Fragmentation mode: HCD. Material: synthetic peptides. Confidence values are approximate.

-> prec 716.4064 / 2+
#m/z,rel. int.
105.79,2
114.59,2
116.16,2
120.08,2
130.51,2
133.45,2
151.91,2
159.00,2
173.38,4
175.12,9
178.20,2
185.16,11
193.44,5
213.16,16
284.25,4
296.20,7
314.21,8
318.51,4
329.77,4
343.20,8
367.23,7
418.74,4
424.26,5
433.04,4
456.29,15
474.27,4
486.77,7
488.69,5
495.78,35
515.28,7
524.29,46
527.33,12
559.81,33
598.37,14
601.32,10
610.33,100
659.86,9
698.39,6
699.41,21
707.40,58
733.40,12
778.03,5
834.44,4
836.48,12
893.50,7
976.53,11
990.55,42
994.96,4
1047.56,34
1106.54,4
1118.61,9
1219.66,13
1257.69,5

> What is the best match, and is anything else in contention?
1) LVTAGPGHTAAPALR, probability 99%

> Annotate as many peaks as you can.
175.12 y1, 185.16 a2, 213.16 b2, 296.20 b3-H2O, 314.21 b3, 367.23 b4-H2O, 418.74 y8++, 424.26 b5-H2O, 456.29 y4, 486.77 y10-H2O++, 495.78 y10++, 515.28 y11-H2O++, 524.29 y11++, 527.33 y5, 559.81 y12++, 598.37 y6, 601.32 y13-H2O++, 610.33 y13++, 659.86 y14++, 699.41 y7, 707.40 precursor-H2O++, 733.40 b8, 834.44 b9, 836.48 y8, 893.50 y9, 976.53 b11, 990.55 y10, 1047.56 y11, 1118.61 y12, 1219.66 y13, 1257.69 b14

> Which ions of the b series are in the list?
b2, b3, b8, b9, b11 and b14.

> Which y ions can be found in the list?
y1, y4, y5, y6, y7, y8, y9, y10, y11, y12, y13 and y14.

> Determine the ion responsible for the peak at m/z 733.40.
The peak at m/z 733.40 is the ion b8, which here means the first 8 residues (LVTAGPGH), charge 1+.